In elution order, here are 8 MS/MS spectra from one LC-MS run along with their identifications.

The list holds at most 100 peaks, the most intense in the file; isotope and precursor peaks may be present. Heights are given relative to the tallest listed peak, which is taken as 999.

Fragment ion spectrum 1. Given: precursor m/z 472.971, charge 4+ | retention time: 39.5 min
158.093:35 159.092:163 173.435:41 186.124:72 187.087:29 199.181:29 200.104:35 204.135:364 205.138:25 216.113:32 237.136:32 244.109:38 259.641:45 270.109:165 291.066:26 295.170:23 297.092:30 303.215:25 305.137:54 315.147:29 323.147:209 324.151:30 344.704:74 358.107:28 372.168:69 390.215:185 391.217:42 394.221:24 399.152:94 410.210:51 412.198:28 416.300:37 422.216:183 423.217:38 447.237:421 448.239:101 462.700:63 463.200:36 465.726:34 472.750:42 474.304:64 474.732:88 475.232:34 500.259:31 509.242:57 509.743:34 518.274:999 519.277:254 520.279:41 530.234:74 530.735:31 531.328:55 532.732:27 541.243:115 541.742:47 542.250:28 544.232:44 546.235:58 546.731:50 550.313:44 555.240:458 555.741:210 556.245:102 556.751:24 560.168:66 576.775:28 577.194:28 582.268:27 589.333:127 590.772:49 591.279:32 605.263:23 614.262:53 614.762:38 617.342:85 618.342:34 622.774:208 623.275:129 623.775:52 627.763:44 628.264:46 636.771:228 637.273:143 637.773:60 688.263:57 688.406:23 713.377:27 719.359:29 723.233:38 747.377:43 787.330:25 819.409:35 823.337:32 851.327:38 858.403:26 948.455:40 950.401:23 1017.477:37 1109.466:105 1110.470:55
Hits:
  NAHVKPGDEC[+58.0055]YVAGWGK (strong, 90%)
Observed mass: 1887.855 Da
Peak assignments:
| m/z | ion |
|---|---|
| 204.135 | y2 |
| 390.215 | y3 |
| 447.237 | y4 |
| 518.274 | y5 |
| 259.641 | y5++ |
| 617.342 | y6 |
| 323.147 | b3 |
| 422.216 | b4 |
| 550.313 | b5 |
| 819.409 | b8 |
| 410.210 | b8++ |
| 948.455 | b9 |
| 474.732 | b9++ |
| 1109.466 | b10 |
| 555.240 | b10++ |
| 636.771 | b11++ |
| 186.124 | y2-H2O |
| 462.700 | y8-NH3++ |
| 305.137 | b3-H2O |
| 465.726 | b9-H2O++ |
| 546.235 | b10-H2O++ |
| 627.763 | b11-H2O++ |
| 628.264 | b11-NH3++ |
| 158.093 | a2 |
| 394.221 | a4 |
| 216.113 | int. GW-CO |
| 237.136 | int. HV |
| 244.109 | int. GW |
| 270.109 | int. PGD |
| 291.066 | int. EC[+58.0055] |
| 315.147 | int. AGW |
| 372.168 | int. AGWG |
| 399.152 | int. PGDE |
| 560.168 | int. PGDEC[+58.0055] |
| 723.233 | int. PGDEC[+58.0055]Y |
| 159.092 | imm W |
| 205.138 | y2 isotope |
| 324.151 | b3 isotope |
| 391.217 | y3 isotope |
| 423.217 | b4 isotope |
| 448.239 | y4 isotope |
| 463.200 | y8-NH3++ isotope |
| 475.232 | b9++ isotope |
| 519.277 | y5 isotope |
| 520.279 | y5 2nd isotope |
| 546.731 | b10-H2O++ isotope |
| 555.741 | b10++ isotope |
| 556.245 | b10++ 2nd isotope |
| 556.751 | b10++ 3rd isotope |
| 618.342 | y6 isotope |
| 637.273 | b11++ isotope |
| 637.773 | b11++ 2nd isotope |
| 1110.470 | b10 isotope |

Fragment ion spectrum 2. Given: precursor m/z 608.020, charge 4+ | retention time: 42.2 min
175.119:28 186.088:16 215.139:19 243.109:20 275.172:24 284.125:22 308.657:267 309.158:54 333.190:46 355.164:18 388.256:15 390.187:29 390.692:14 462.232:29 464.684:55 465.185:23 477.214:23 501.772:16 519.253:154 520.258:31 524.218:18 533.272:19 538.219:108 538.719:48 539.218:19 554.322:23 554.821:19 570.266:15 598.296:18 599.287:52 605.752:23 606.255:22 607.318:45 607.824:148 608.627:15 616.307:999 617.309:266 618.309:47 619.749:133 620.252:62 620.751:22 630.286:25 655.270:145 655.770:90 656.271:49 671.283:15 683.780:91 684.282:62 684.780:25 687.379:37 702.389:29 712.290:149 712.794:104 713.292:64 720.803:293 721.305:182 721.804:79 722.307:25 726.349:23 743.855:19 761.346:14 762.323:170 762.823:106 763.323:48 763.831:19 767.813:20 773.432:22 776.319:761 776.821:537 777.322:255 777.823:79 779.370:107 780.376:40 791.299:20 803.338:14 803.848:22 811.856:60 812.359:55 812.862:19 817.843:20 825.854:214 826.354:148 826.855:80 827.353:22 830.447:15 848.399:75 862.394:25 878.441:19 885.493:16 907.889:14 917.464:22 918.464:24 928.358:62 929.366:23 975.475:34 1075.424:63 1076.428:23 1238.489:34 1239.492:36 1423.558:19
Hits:
  TRENEC[+58.0055]HFYAGGQVYPGEASR (strong, 90%)
Observed mass: 2428.051 Da
Peak assignments:
| m/z | ion |
|---|---|
| 175.119 | y1 |
| 333.190 | y3 |
| 462.232 | y4 |
| 519.253 | y5 |
| 616.307 | y6 |
| 308.657 | y6++ |
| 779.370 | y7 |
| 390.187 | y7++ |
| 878.441 | y8 |
| 630.286 | b5 |
| 791.299 | b6 |
| 928.358 | b7 |
| 464.684 | b7++ |
| 1075.424 | b8 |
| 538.219 | b8++ |
| 1238.489 | b9 |
| 619.749 | b9++ |
| 655.270 | b10++ |
| 683.780 | b11++ |
| 712.290 | b12++ |
| 776.319 | b13++ |
| 825.854 | b14++ |
| 598.296 | y6-H2O |
| 767.813 | b13-NH3++ |
| 186.088 | int. GQ |
| 243.109 | int. GGQ |
| 284.125 | int. PGE |
| 355.164 | int. PGEA |
| 309.158 | y6++ isotope |
| 390.692 | y7++ isotope |
| 465.185 | b7++ isotope |
| 520.258 | y5 isotope |
| 538.719 | b8++ isotope |
| 539.218 | b8++ 2nd isotope |
| 617.309 | y6 isotope |
| 618.309 | y6 2nd isotope |
| 620.252 | b9++ isotope |
| 620.751 | b9++ 2nd isotope |
| 655.770 | b10++ isotope |
| 656.271 | b10++ 2nd isotope |
| 684.282 | b11++ isotope |
| 684.780 | b11++ 2nd isotope |
| 712.794 | b12++ isotope |
| 713.292 | b12++ 2nd isotope |
| 776.821 | b13++ isotope |
| 777.322 | b13++ 2nd isotope |
| 777.823 | b13++ 3rd isotope |
| 780.376 | y7 isotope |
| 826.354 | b14++ isotope |
| 826.855 | b14++ 2nd isotope |
| 827.353 | b14++ 3rd isotope |
| 929.366 | b7 isotope |
| 1076.428 | b8 isotope |
| 1239.492 | b9 isotope |

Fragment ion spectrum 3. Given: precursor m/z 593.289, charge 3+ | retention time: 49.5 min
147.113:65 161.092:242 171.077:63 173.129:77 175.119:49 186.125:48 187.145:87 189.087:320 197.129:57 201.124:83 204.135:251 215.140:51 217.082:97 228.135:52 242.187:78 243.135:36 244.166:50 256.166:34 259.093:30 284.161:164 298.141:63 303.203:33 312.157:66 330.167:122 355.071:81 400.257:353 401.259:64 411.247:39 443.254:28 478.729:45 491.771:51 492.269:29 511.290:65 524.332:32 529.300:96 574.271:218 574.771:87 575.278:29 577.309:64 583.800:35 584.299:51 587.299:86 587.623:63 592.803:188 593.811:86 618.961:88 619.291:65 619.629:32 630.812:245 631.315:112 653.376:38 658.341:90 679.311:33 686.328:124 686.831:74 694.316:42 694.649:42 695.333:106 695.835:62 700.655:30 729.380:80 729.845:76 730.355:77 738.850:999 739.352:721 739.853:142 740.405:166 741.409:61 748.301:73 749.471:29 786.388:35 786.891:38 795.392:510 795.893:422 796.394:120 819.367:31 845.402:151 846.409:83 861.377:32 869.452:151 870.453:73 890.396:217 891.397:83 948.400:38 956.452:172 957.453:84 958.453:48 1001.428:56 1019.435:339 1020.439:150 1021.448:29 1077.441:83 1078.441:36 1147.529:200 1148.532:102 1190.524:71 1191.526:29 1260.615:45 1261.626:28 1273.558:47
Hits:
  STISEIKEC[+58.0055]AEEPVGK (strong, 90%)
Observed mass: 1776.845 Da
Peak assignments:
| m/z | ion |
|---|---|
| 147.113 | y1 |
| 204.135 | y2 |
| 303.203 | y3 |
| 400.257 | y4 |
| 529.300 | y5 |
| 658.341 | y6 |
| 729.380 | y7 |
| 890.396 | y8 |
| 1019.435 | y9 |
| 1147.529 | y10 |
| 574.271 | y10++ |
| 1260.615 | y11 |
| 630.812 | y11++ |
| 695.333 | y12++ |
| 738.850 | y13++ |
| 795.392 | y14++ |
| 189.087 | b2 |
| 186.125 | y2-H2O |
| 511.290 | y5-H2O |
| 1001.428 | y9-H2O |
| 686.328 | y12-H2O++ |
| 786.388 | y14-H2O++ |
| 171.077 | b2-H2O |
| 284.161 | b3-H2O |
| 161.092 | a2 |
| 173.129 | int. IS-CO |
| 187.145 | int. TI-CO |
| 197.129 | int. PV |
| 201.124 | int. IS |
| 215.140 | int. TI |
| 217.082 | int. SE |
| 242.187 | int. IK |
| 243.135 | int. EI |
| 259.093 | int. EE |
| 312.157 | int. ISE-H2O |
| 330.167 | int. ISE |
| 443.254 | int. ISEI |
| 401.259 | y4 isotope |
| 574.771 | y10++ isotope |
| 575.278 | y10++ 2nd isotope |
| 631.315 | y11++ isotope |
| 686.831 | y12-H2O++ isotope |
| 695.835 | y12++ isotope |
| 739.352 | y13++ isotope |
| 739.853 | y13++ 2nd isotope |
| 786.891 | y14-H2O++ isotope |
| 795.893 | y14++ isotope |
| 796.394 | y14++ 2nd isotope |
| 891.397 | y8 isotope |
| 1020.439 | y9 isotope |
| 1021.448 | y9 2nd isotope |
| 1148.532 | y10 isotope |
| 1261.626 | y11 isotope |

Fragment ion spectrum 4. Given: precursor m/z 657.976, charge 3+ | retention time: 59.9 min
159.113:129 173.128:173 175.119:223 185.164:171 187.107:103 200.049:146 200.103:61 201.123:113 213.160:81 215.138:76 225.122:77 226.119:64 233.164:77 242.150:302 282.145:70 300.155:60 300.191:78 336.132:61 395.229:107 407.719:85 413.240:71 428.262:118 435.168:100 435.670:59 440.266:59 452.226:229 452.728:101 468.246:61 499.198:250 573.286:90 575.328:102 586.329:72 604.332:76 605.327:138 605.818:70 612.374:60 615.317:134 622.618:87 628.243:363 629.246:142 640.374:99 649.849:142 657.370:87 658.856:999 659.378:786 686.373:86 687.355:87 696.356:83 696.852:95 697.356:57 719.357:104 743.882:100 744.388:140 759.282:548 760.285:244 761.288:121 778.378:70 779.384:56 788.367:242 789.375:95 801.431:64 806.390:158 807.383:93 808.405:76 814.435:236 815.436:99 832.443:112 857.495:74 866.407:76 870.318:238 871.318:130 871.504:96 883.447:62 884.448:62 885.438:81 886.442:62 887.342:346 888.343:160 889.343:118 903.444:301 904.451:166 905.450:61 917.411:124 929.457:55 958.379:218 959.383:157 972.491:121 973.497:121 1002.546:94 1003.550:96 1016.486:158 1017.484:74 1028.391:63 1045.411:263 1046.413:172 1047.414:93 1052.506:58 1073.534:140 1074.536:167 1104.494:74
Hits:
  IQKLESDISAQMEYC[+58.0055]R (strong, 90%)
Observed mass: 1970.906 Da
Peak assignments:
| m/z | ion |
|---|---|
| 175.119 | y1 |
| 336.132 | y2 |
| 499.198 | y3 |
| 628.243 | y4 |
| 759.282 | y5 |
| 887.342 | y6 |
| 958.379 | y7 |
| 1045.411 | y8 |
| 242.150 | b2 |
| 612.374 | b5 |
| 814.435 | b7 |
| 407.719 | b7++ |
| 870.318 | y6-NH3 |
| 435.168 | y6-H2O++ |
| 1028.391 | y8-NH3 |
| 225.122 | b2-NH3 |
| 233.164 | b4-H2O++ |
| 435.670 | y6-H2O++ isotope |
| 629.246 | y4 isotope |
| 760.285 | y5 isotope |
| 761.288 | y5 2nd isotope |
| 815.436 | b7 isotope |
| 871.318 | y6-NH3 isotope |
| 888.343 | y6 isotope |
| 889.343 | y6 2nd isotope |
| 959.383 | y7 isotope |
| 1046.413 | y8 isotope |
| 1047.414 | y8 2nd isotope |

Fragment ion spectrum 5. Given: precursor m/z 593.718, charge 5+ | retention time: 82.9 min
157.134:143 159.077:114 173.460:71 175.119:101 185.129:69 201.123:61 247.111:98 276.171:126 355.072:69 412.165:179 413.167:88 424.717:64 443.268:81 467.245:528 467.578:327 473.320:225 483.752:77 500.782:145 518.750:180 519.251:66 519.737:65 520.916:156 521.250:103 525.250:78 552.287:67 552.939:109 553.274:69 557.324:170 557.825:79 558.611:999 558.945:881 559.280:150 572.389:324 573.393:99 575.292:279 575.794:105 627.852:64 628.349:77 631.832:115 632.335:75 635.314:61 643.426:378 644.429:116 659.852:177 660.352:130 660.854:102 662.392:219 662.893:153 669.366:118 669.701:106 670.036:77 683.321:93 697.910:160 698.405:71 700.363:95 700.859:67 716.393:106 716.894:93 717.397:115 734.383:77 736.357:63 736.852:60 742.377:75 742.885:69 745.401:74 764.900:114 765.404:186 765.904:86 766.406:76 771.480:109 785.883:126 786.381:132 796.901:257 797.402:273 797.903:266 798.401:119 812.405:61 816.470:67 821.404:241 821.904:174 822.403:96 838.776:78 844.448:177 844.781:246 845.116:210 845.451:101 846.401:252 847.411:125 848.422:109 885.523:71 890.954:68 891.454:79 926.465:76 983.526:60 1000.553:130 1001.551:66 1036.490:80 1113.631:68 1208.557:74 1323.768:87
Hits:
  ASFKPAEDLC[+58.0055]TLHVAPILDNQAVAVKR (strong, 90%)
Observed mass: 2963.554 Da
Peak assignments:
| m/z | ion |
|---|---|
| 175.119 | y1 |
| 473.320 | y4 |
| 572.389 | y5 |
| 643.426 | y6 |
| 771.480 | y7 |
| 885.523 | y8 |
| 443.268 | y8++ |
| 1000.553 | y9 |
| 500.782 | y9++ |
| 1113.631 | y10 |
| 557.324 | y10++ |
| 1323.768 | y12 |
| 662.392 | y12++ |
| 697.910 | y13++ |
| 669.366 | y18+++ |
| 745.401 | y20+++ |
| 844.448 | y23+++ |
| 159.077 | b2 |
| 846.401 | b8 |
| 785.883 | b14++ |
| 821.404 | b15++ |
| 926.465 | b17++ |
| 983.526 | y9-NH3 |
| 413.167 | int. PAED |
| 557.825 | y10++ isotope |
| 573.393 | y5 isotope |
| 644.429 | y6 isotope |
| 662.893 | y12++ isotope |
| 669.701 | y18+++ isotope |
| 670.036 | y18+++ 2nd isotope |
| 698.405 | y13++ isotope |
| 786.381 | b14++ isotope |
| 821.904 | b15++ isotope |
| 822.403 | b15++ 2nd isotope |
| 844.781 | y23+++ isotope |
| 845.116 | y23+++ 2nd isotope |
| 845.451 | y23+++ 3rd isotope |
| 847.411 | b8 isotope |
| 848.422 | b8 2nd isotope |
| 1001.551 | y9 isotope |

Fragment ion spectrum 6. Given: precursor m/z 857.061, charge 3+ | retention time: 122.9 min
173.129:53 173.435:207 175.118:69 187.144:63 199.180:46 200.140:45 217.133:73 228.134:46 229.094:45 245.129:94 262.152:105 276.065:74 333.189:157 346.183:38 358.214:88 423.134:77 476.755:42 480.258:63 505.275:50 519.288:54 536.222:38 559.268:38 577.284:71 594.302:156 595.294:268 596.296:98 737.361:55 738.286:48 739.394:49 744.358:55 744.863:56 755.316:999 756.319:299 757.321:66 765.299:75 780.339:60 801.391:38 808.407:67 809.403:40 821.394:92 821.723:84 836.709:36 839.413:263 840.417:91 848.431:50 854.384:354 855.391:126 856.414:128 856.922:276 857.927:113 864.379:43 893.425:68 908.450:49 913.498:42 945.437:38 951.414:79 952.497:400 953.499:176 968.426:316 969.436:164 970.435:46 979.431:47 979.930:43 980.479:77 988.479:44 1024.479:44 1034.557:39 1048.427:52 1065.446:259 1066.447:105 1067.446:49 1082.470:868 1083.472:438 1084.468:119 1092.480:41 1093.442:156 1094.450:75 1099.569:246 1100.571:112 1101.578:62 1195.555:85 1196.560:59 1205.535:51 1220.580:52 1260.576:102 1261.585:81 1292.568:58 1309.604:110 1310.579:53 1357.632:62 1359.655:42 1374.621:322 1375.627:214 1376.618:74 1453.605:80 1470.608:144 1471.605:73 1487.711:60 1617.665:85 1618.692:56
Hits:
  KFSTMPFLFC[+58.0055]NINNVC[+58.0055]NFASR (strong, 90%)
Observed mass: 2568.161 Da
Peak assignments:
| m/z | ion |
|---|---|
| 175.118 | y1 |
| 262.152 | y2 |
| 333.189 | y3 |
| 480.258 | y4 |
| 594.302 | y5 |
| 755.316 | y6 |
| 854.384 | y7 |
| 968.426 | y8 |
| 1082.470 | y9 |
| 1195.555 | y10 |
| 1309.604 | y11 |
| 1470.608 | y12 |
| 1617.665 | y13 |
| 595.294 | b5 |
| 839.413 | b7 |
| 952.497 | b8 |
| 476.755 | b8++ |
| 1099.569 | b9 |
| 1260.576 | b10 |
| 1374.621 | b11 |
| 1487.711 | b12 |
| 744.358 | b12++ |
| 801.391 | b13++ |
| 245.129 | y2-NH3 |
| 738.286 | y6-NH3 |
| 951.414 | y8-NH3 |
| 1065.446 | y9-NH3 |
| 1292.568 | y11-NH3 |
| 1453.605 | y12-NH3 |
| 346.183 | b3-NH3 |
| 577.284 | b5-H2O |
| 821.394 | b7-H2O |
| 979.431 | b16-H2O++ |
| 200.140 | int. NI-CO |
| 228.134 | int. NI |
| 229.094 | int. NN |
| 276.065 | int. C[+58.0055]N |
| 358.214 | int. PFL |
| 423.134 | int. FC[+58.0055]N |
| 505.275 | int. PFLF |
| 536.222 | int. LFC[+58.0055]N |
| 780.339 | int. PFLFC[+58.0055]N |
| 596.296 | b5 isotope |
| 744.863 | b12++ isotope |
| 756.319 | y6 isotope |
| 757.321 | y6 2nd isotope |
| 840.417 | b7 isotope |
| 855.391 | y7 isotope |
| 953.499 | b8 isotope |
| 969.436 | y8 isotope |
| 970.435 | y8 2nd isotope |
| 979.930 | b16-H2O++ isotope |
| 1066.447 | y9-NH3 isotope |
| 1067.446 | y9-NH3 2nd isotope |
| 1083.472 | y9 isotope |
| 1084.468 | y9 2nd isotope |
| 1100.571 | b9 isotope |
| 1101.578 | b9 2nd isotope |
| 1196.560 | y10 isotope |
| 1261.585 | b10 isotope |
| 1375.627 | b11 isotope |
| 1376.618 | b11 2nd isotope |
| 1471.605 | y12 isotope |
| 1618.692 | y13 isotope |

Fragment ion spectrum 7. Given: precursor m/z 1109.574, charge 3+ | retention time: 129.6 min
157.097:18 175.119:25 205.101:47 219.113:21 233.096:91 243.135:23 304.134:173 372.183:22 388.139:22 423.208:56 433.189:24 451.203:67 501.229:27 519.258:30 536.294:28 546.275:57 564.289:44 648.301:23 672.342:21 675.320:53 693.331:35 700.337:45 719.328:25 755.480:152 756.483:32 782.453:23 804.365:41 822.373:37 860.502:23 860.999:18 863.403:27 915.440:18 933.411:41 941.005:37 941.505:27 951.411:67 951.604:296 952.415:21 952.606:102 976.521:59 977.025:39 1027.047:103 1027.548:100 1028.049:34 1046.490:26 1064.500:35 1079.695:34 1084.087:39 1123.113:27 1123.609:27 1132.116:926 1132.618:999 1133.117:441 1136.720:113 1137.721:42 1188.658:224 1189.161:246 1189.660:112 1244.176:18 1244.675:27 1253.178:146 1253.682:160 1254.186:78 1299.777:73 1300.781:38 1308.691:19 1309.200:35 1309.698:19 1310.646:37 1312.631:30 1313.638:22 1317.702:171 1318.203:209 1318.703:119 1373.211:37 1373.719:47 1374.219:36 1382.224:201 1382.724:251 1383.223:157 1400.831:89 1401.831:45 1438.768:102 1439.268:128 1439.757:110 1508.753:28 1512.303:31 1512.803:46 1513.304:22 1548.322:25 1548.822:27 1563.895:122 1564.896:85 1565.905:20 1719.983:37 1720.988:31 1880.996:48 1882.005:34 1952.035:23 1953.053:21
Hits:
  TMAFLEEELPITAC[+58.0055]GVYTYGKPVPGLVTLR (strong, 90%)
Observed mass: 3325.700 Da
Peak assignments:
| m/z | ion |
|---|---|
| 175.119 | y1 |
| 755.480 | y7 |
| 951.604 | y9 |
| 1079.695 | y10 |
| 1136.720 | y11 |
| 1299.777 | y12 |
| 1400.831 | y13 |
| 1563.895 | y14 |
| 782.453 | y14++ |
| 1719.983 | y16 |
| 860.502 | y16++ |
| 1880.996 | y17 |
| 941.005 | y17++ |
| 1952.035 | y18 |
| 976.521 | y18++ |
| 1027.047 | y19++ |
| 1132.116 | y21++ |
| 1188.658 | y22++ |
| 1253.178 | y23++ |
| 1317.702 | y24++ |
| 1382.224 | y25++ |
| 1438.768 | y26++ |
| 1512.303 | y27++ |
| 233.096 | b2 |
| 304.134 | b3 |
| 451.203 | b4 |
| 564.289 | b5 |
| 693.331 | b6 |
| 822.373 | b7 |
| 951.411 | b8 |
| 1064.500 | b9 |
| 1123.113 | y21-H2O++ |
| 1244.176 | y23-H2O++ |
| 1308.691 | y24-H2O++ |
| 1373.211 | y25-H2O++ |
| 433.189 | b4-H2O |
| 546.275 | b5-H2O |
| 675.320 | b6-H2O |
| 804.365 | b7-H2O |
| 933.411 | b8-H2O |
| 1046.490 | b9-H2O |
| 205.101 | a2 |
| 423.208 | a4 |
| 536.294 | a5 |
| 157.097 | int. GV |
| 219.113 | int. AF |
| 243.135 | int. LE |
| 372.183 | int. LEE |
| 388.139 | int. EEE |
| 501.229 | int. LEEE |
| 756.483 | y7 isotope |
| 860.999 | y16++ isotope |
| 941.505 | y17++ isotope |
| 952.415 | b8 isotope |
| 952.606 | y9 isotope |
| 977.025 | y18++ isotope |
| 1027.548 | y19++ isotope |
| 1028.049 | y19++ 2nd isotope |
| 1123.609 | y21-H2O++ isotope |
| 1132.618 | y21++ isotope |
| 1133.117 | y21++ 2nd isotope |
| 1137.721 | y11 isotope |
| 1189.161 | y22++ isotope |
| 1189.660 | y22++ 2nd isotope |
| 1244.675 | y23-H2O++ isotope |
| 1253.682 | y23++ isotope |
| 1254.186 | y23++ 2nd isotope |
| 1300.781 | y12 isotope |
| 1309.200 | y24-H2O++ isotope |
| 1309.698 | y24-H2O++ 2nd isotope |
| 1318.203 | y24++ isotope |
| 1318.703 | y24++ 2nd isotope |
| 1373.719 | y25-H2O++ isotope |
| 1374.219 | y25-H2O++ 2nd isotope |
| 1382.724 | y25++ isotope |
| 1383.223 | y25++ 2nd isotope |
| 1401.831 | y13 isotope |
| 1439.268 | y26++ isotope |
| 1439.757 | y26++ 2nd isotope |
| 1512.803 | y27++ isotope |
| 1513.304 | y27++ 2nd isotope |
| 1564.896 | y14 isotope |
| 1565.905 | y14 2nd isotope |
| 1720.988 | y16 isotope |
| 1882.005 | y17 isotope |
| 1953.053 | y18 isotope |

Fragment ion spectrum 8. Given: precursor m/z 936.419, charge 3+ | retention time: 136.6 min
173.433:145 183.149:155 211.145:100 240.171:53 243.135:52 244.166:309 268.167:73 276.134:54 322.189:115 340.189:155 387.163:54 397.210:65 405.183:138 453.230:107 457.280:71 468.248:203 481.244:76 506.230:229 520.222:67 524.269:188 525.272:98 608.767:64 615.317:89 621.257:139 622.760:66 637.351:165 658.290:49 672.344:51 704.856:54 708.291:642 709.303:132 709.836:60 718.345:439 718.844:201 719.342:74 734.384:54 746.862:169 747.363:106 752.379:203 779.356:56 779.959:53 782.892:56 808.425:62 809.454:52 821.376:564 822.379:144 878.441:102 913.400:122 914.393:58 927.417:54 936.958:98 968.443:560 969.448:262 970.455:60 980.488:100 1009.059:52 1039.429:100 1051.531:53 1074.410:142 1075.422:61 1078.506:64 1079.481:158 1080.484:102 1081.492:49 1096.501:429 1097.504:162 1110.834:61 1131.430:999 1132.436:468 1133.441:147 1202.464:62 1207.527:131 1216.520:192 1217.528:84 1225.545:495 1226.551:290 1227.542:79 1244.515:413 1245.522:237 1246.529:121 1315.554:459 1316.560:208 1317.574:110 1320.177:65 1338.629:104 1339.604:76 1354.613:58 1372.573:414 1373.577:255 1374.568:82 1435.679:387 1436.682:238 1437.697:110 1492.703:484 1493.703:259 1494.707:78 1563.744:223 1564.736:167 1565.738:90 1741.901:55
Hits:
  AIHMALDC[+58.0055]C[+58.0055]GIAGPLEQFISDTC[+58.0055]PK (strong, 90%)
Observed mass: 2806.235 Da
Peak assignments:
| m/z | ion |
|---|---|
| 244.166 | y2 |
| 405.183 | y3 |
| 506.230 | y4 |
| 621.257 | y5 |
| 708.291 | y6 |
| 821.376 | y7 |
| 968.443 | y8 |
| 1096.501 | y9 |
| 1225.545 | y10 |
| 1338.629 | y11 |
| 1435.679 | y12 |
| 718.345 | y12++ |
| 1492.703 | y13 |
| 746.862 | y13++ |
| 1563.744 | y14 |
| 322.189 | b3 |
| 453.230 | b4 |
| 524.269 | b5 |
| 637.351 | b6 |
| 752.379 | b7 |
| 913.400 | b8 |
| 1074.410 | b9 |
| 1131.430 | b10 |
| 1244.515 | b11 |
| 622.760 | b11++ |
| 1315.554 | b12 |
| 1372.573 | b13 |
| 1079.481 | y9-NH3 |
| 1207.527 | y10-H2O |
| 709.836 | y12-NH3++ |
| 1216.520 | a11 |
| 183.149 | int. PL-CO |
| 211.145 | int. PL |
| 243.135 | int. LE |
| 268.167 | int. GPL |
| 276.134 | int. QF |
| 340.189 | int. PLE |
| 397.210 | int. GPLE |
| 468.248 | int. PLEQ |
| 615.317 | int. PLEQF |
| 525.272 | b5 isotope |
| 709.303 | y6 isotope |
| 718.844 | y12++ isotope |
| 719.342 | y12++ 2nd isotope |
| 747.363 | y13++ isotope |
| 822.379 | y7 isotope |
| 914.393 | b8 isotope |
| 969.448 | y8 isotope |
| 970.455 | y8 2nd isotope |
| 1075.422 | b9 isotope |
| 1080.484 | y9-NH3 isotope |
| 1081.492 | y9-NH3 2nd isotope |
| 1097.504 | y9 isotope |
| 1132.436 | b10 isotope |
| 1133.441 | b10 2nd isotope |
| 1217.528 | a11 isotope |
| 1226.551 | y10 isotope |
| 1227.542 | y10 2nd isotope |
| 1245.522 | b11 isotope |
| 1246.529 | b11 2nd isotope |
| 1316.560 | b12 isotope |
| 1317.574 | b12 2nd isotope |
| 1373.577 | b13 isotope |
| 1374.568 | b13 2nd isotope |
| 1436.682 | y12 isotope |
| 1437.697 | y12 2nd isotope |
| 1493.703 | y13 isotope |
| 1494.707 | y13 2nd isotope |
| 1564.736 | y14 isotope |
| 1565.738 | y14 2nd isotope |

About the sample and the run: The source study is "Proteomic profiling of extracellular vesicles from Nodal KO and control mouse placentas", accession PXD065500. Material from Mus musculus was analysed. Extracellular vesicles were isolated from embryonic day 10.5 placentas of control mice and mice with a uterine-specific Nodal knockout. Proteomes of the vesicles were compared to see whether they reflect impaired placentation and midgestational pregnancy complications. Experimental condition: material: placental extracellular vesicles; time: embryonic day 10.5; extract: size exclusion chromatography EVs, gel band. Protease: trypsin. Note that the instrument was Orbitrap Fusion.